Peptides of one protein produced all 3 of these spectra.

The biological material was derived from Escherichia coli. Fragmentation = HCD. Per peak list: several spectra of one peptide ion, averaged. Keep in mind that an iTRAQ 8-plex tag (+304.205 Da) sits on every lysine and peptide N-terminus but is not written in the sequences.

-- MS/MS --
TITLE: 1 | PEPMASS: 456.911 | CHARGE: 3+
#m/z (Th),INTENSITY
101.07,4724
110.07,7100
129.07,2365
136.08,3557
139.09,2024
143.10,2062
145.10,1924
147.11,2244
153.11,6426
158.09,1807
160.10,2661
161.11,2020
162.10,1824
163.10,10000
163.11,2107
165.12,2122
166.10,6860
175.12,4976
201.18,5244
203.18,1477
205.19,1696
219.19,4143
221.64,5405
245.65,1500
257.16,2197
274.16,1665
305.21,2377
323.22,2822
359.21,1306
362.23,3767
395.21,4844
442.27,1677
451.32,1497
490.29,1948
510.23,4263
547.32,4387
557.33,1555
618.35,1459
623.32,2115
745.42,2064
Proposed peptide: GQGAQLN[Deamidated]GYR (99%)
Peak annotations:
175.12: y1
395.21: y3
101.07: imm(Q)
547.32: b3
510.23: y4
362.23: b1
136.08: imm(Y)
305.21: whole tag
623.32: y5
490.29: b2
158.09: y1-NH3
618.35: b4

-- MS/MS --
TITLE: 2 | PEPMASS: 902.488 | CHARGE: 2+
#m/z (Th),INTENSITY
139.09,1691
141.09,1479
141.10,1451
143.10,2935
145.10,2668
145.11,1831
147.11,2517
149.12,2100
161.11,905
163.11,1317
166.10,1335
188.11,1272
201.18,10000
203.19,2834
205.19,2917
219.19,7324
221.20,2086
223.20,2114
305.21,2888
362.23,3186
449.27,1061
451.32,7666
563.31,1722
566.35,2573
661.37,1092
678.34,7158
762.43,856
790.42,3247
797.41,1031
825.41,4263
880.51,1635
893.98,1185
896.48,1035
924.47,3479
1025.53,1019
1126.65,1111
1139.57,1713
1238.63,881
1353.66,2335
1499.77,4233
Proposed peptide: GSNDFVTNVDK (99%)
Peak annotations:
451.32: y1
678.34: b4
825.41: b5
924.47: b6
362.23: b1
305.21: whole tag
566.35: y2
1353.66: b10
563.31: b3
1139.57: b8
880.51: y5
893.98: parent-NH3(2+)
1126.65: y7
449.27: b2
896.48: a6
797.41: a5
1025.53: b7
1238.63: b9
762.43: y4-NH3

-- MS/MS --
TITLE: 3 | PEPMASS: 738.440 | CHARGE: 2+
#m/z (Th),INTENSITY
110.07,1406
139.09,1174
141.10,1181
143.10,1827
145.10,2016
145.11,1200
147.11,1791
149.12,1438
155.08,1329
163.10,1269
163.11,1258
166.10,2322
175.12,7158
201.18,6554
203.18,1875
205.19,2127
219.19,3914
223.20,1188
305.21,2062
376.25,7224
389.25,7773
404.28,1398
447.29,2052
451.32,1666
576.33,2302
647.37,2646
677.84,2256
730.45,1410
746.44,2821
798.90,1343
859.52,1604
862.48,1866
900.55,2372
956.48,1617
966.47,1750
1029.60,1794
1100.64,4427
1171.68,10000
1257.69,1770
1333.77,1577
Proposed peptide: AAEAVIIDTIR (99%)
Peak annotations:
389.25: y3
376.25: b1
175.12: y1
1100.64: y10
746.44: b5
647.37: b4
900.55: y8
576.33: b3
305.21: whole tag
447.29: b2
1029.60: y9
859.52: b6
730.45: y6

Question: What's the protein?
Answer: Nus factor SuhB (suhB, P0ADG4).

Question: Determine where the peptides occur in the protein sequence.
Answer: GSNDFVTNVDK (35-45), AAEAVIIDTIR (46-56), GQGAQLNGYR (130-139).

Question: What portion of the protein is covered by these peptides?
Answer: Of 267 residues, they cover 32 (12%).